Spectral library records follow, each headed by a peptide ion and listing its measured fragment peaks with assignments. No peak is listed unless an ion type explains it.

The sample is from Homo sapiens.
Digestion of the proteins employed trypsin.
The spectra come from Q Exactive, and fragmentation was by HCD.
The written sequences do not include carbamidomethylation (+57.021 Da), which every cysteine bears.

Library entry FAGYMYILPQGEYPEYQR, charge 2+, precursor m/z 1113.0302
    136.075 : 9.7 (Y immonium)
    175.118 : 6.8 (y_1)
    191.118 : 1.1 (a_2)
    219.113 : 4.2 (b_2)
    226.119 : 1.6 (internal PQ)
    249.159 : 1.6 (internal YI-CO)
    267.115 : 2.0 (internal YM-CO)
    276.134 : 10.2 (b_3)
    277.155 : 1.9 (internal YI)
    292.128 : 6.7 (internal YQ)
    295.111 : 5.7 (internal YM)
    352.132 : 6.2 (internal GYM)
    408.195 : 4.4 (internal MYI)
    411.202 : 8.1 (a_4)
    423.170 : 5.7 (internal AGYM)
    439.197 : 5.8 (b_4)
    449.215 : 1.1 (y_3-NH3)
    458.176 : 1.5 (internal YMY)
    466.239 : 6.6 (y_3)
    515.195 : 1.6 (internal GYMY)
    542.243 : 2.1 (a_5)
    570.237 : 6.9 (b_5)
    577.270 : 1.3 (y_4-H2O)
    633.792 : 1.7 (y_10 2+)
    634.290 : 1.9 (y_10 2+ iso1)
    675.310 : 2.1 (y_5-NH3)
    692.335 : 13.6 (y_5)
    705.306 : 2.1 (a_6)
    733.301 : 6.1 (b_6)
    818.391 : 2.1 (a_7)
    846.383 : 3.7 (b_7)
    855.402 : 10.0 (y_6)
    1041.466 : 8.2 (y_8)
    1248.556 : 1.6 (y_10-H2O)
    1249.546 : 4.7 (y_10-NH3)
    1266.574 : 100.0 (y_10)
    1362.647 : 1.5 (y_11-NH3)
    1379.660 : 35.1 (y_11)
    1492.752 : 13.3 (y_12)
    1655.808 : 10.7 (y_13)
    1786.838 : 4.6 (y_14)
ID confidence: 99%

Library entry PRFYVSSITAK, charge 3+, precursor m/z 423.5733
    129.102 : 73.8 (y_1-H2O)
    130.086 : 26.1 (y_1-NH3)
    136.076 : 86.4 (Y immonium)
    147.113 : 46.3 (y_1)
    200.139 : 7.1 (y_2-H2O)
    201.123 : 19.9 (y_2-NH3)
    218.150 : 30.5 (y_2)
    254.161 : 26.7 (b_2)
    282.651 : 7.3 (b_4 2+)
    319.198 : 41.6 (y_3)
    389.204 : 8.5 (internal SSIT)
    401.230 : 22.5 (b_3)
    432.283 : 12.9 (y_4)
    519.316 : 21.7 (y_5)
    536.299 : 40.8 (a_4)
    564.293 : 100.0 (b_4)
    588.336 : 5.9 (y_6-H2O)
    606.346 : 52.3 (y_6)
    635.365 : 14.8 (a_5)
    663.362 : 14.9 (b_5)
    705.410 : 5.9 (y_7)
    732.383 : 7.0 (b_6-H2O)
ID confidence: 99%

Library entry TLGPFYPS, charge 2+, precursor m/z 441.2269
    127.087 : 5.4 (internal GP-CO)
    136.076 : 28.6 (Y immonium)
    143.118 : 3.7 (internal LG-CO)
    155.082 : 18.9 (internal GP)
    171.113 : 1.4 (internal LG)
    185.092 : 5.9 (y_2-H2O)
    187.144 : 65.6 (a_2)
    197.129 : 2.9 (b_2-H2O)
    203.103 : 100.0 (y_2)
    215.139 : 10.2 (b_2)
    217.134 : 15.7 (internal PF-CO)
    233.129 : 1.6 (internal YP-CO)
    245.128 : 11.4 (internal PF)
    254.150 : 1.5 (b_3-H2O)
    261.123 : 1.9 (internal YP)
    268.165 : 1.7 (internal LGP)
    272.161 : 2.0 (b_3)
    302.150 : 27.1 (internal GPF)
    348.155 : 2.2 (y_3-H2O)
    366.166 : 4.4 (y_3)
    408.192 : 3.4 (internal PFY)
    465.214 : 5.5 (internal GPFY)
    488.289 : 3.3 (a_5)
    498.271 : 6.5 (b_5-H2O)
    516.282 : 3.8 (b_5)
    651.354 : 2.3 (a_6)
    661.334 : 5.9 (b_6-H2O)
    679.341 : 2.0 (b_6)
ID confidence: 90%